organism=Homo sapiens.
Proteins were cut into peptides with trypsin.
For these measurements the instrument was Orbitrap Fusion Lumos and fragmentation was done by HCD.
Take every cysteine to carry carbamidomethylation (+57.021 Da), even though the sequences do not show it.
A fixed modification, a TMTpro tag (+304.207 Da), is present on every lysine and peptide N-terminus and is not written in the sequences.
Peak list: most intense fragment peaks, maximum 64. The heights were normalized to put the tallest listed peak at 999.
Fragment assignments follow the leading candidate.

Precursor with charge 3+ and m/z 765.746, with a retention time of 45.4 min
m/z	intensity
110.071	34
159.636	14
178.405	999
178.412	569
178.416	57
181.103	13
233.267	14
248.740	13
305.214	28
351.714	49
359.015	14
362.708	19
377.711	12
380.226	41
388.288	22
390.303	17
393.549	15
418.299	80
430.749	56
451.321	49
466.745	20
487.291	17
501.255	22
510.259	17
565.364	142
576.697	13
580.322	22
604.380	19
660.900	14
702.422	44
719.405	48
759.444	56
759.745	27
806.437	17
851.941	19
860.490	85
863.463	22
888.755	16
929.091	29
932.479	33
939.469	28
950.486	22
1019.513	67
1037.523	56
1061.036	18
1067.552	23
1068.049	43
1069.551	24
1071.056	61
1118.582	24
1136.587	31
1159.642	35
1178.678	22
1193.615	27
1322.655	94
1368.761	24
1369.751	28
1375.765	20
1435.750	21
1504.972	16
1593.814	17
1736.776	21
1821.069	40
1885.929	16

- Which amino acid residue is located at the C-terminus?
  K, that is, lysine.

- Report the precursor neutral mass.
  2294.216 Da, where the mass equals 3 times (m/z − 1.00728).

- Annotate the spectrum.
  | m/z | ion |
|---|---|
| 451.32 | y1 |
| 565.36 | y2 |
| 702.42 | y3 |
| 351.71 | y3(2+) |
| 759.44 | y4 |
| 380.23 | y4(2+) |
| 860.49 | y5 |
| 430.75 | y5(2+) |
| 487.29 | y6(2+) |
| 1159.64 | y8 |
| 580.32 | y8(2+) |
| 939.47 | y15(2+) |
| 418.30 | b1 |
| 604.38 | b2 |
| 719.41 | b3 |
| 806.44 | b4 |
| 863.46 | b5 |
| 950.49 | b6 |
| 1037.52 | b7 |
| 1136.59 | b8 |
| 1193.62 | b9 |
| 1322.66 | b10 |
| 1435.75 | b11 |
| 1593.81 | b13 |
| 932.48 | b6-H2O |
| 1019.51 | b7-H2O |
| 1118.58 | b8-H2O |
| 390.30 | a1 |
| 759.75 | prec-H2O(3+) |
| 110.07 | Imm-H |
| 305.21 | intact tag |

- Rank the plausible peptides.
  1. LWDSGSSVGEITGHNK - near certain, 99%

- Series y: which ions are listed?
  y1, y2, y3, y4, y5, y6, y8 and y15.

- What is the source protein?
  WD repeat-containing protein 1 (WDR1, O75083), residues 132 to 147.